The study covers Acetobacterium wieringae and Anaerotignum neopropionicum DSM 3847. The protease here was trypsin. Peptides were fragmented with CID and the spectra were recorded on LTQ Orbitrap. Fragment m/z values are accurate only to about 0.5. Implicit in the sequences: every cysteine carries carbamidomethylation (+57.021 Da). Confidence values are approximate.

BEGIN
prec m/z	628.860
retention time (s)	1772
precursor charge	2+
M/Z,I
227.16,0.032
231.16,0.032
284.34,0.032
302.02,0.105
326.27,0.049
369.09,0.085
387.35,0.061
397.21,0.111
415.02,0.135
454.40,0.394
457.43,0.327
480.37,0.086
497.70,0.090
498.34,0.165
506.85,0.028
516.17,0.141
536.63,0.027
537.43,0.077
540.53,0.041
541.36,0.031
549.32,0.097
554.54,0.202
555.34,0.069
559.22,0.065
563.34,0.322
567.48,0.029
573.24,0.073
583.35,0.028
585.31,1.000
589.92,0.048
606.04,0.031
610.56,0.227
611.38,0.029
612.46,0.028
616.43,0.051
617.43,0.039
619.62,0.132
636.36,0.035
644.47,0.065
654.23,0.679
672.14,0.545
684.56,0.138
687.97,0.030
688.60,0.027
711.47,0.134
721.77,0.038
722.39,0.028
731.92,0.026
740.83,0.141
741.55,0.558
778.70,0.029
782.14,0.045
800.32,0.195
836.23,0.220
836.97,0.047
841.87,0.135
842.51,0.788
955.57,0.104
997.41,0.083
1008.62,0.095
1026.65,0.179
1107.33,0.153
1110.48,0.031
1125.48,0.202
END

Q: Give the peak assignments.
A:
457.43	y4
585.31	y5 +K
684.56	y6 +V
741.55	y7 +G
842.51	y8 +T
955.57	y9 +I
302.02	b3 +ETA
415.02	b4 +I
516.17	b5 +T
573.24	b6 +G
672.14	b7 +V
800.32	b8 +K
1125.48	b11 +PEV
563.34	b11++
397.21	b4-H2O
498.34	b5-H2O
654.23	b7-H2O
1008.62	b10-H2O or y10-H2O
1026.65	y10 or b10
619.62	prec-H2O++

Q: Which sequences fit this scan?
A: ETAITGVKPEVL
Assignment confidence: high, 99%

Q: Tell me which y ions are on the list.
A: y4, y5, y6, y7, y8 and y9.

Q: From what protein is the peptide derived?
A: R-phenyllactate dehydratase subunit alpha (fldB, A0A136WE19, Anaerotignum neopropionicum), residues 101 to 112.